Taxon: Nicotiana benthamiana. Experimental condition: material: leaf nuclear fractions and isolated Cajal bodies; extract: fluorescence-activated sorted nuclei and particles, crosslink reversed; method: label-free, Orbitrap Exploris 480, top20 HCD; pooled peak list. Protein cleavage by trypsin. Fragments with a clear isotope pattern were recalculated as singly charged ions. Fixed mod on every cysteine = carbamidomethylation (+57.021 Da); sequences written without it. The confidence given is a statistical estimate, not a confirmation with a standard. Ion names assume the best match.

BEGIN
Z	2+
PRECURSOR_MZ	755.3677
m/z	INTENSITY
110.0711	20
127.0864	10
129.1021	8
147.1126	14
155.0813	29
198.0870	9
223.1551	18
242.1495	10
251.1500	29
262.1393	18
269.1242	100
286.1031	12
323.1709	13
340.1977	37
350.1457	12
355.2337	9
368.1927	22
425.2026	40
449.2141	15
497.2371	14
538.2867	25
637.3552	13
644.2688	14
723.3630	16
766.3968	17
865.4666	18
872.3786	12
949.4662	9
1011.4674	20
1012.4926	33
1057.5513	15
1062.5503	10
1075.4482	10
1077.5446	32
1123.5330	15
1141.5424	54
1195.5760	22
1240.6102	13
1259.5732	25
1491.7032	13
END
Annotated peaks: none made
Match: no peptide assigned
Observed mass: 1508.721 Da